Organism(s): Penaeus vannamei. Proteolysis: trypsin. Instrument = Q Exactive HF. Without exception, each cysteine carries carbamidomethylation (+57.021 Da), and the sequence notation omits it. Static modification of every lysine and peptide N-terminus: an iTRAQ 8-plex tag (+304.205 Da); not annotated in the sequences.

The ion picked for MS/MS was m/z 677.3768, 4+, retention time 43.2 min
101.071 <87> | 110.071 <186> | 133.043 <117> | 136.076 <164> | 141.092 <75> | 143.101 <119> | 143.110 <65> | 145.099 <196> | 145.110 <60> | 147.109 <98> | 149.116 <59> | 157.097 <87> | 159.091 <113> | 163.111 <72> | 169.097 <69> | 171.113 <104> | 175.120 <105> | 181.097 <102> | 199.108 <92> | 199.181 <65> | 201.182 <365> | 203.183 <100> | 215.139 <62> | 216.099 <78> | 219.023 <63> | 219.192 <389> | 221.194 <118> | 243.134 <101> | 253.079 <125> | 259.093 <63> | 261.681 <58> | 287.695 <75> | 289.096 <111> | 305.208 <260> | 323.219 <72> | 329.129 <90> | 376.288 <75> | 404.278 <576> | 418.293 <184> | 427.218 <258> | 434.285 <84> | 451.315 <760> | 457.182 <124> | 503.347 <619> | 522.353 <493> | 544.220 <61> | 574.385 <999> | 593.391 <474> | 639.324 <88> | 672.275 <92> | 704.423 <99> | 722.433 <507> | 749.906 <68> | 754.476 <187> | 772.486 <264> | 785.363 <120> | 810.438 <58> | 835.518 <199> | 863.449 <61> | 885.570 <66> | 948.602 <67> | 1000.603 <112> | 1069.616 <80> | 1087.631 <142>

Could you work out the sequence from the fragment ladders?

The precursor ion (m/z 677.3768, charge 4+) has a neutral mass of 2705.478 Da.

y series (read from the C-terminus; start 19.018, water plus a proton):
y1 451.315: +432.297 = K(+304.21)
y2 522.353: +71.038 = A
y3 593.391: +71.038 = A
y4 722.433: +129.042 = E
y5 835.518: +113.085 = L/I
y6 948.602: +113.084 = L/I
From the last y ion to the intact peptide (MH+): 1757.88 = residues left unassigned

b series, read from the N-terminus, beginning at a proton (1.007):
b1 404.278: +403.271 = V with the terminal +304.21
b2 503.347: +99.069 = V
b3 574.385: +71.038 = A
b5 772.486: +198.101 = a gap consistent with P + T
b6 885.570: +113.084 = L/I
b7 1000.603: +115.033 = D
b8 1087.631: +87.028 = S

Joining the ladders at b 1087.631 and y 948.602: 671.26 = residues left unassigned

These singly charged ions give only part of the sequence: VVA[198.101 Da]LDS[671.26 Da]LLEAAK. Read L as L or I.

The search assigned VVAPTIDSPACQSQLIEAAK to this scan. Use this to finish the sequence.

PT weighs 198.100, for the gap of 198.101.
PAC[Carbamidomethyl]QSQ weighs 671.270, for the gap of 671.26.
Peptide mass: 2705.488 Da (calculated).

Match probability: 0.99
Ions assigned: y1+ at 451.315 | y2+ at 522.353 | y2++ at 261.681 | y3+ at 593.391 | y4+ at 722.433 | y5+ at 835.518 | y6+ at 948.602 | y12++ at 810.438 | b1+ at 404.278 | b2+ at 503.347 | b3+ at 574.385 | b5+ at 772.486 | b6+ at 885.570 | b7+ at 1000.603 | b8+ at 1087.631 | y4-H2O+ at 704.423 | b5-H2O+ at 754.476 | b8-H2O+ at 1069.616 | a1+ at 376.288 | internal AP at 169.097 | internal VA at 171.113 | internal PT-H2O at 181.097 | internal PT at 199.108 | internal TI at 215.139 | internal QS at 216.099 | internal IE at 243.134 | internal CQ at 289.096 | internal PAC at 329.129 | internal PTID at 427.218 | internal PACQ at 457.182 | internal PACQS at 544.220 | internal PACQSQ at 672.275 | imm(Q) at 101.071 | imm(C(cam)) at 133.043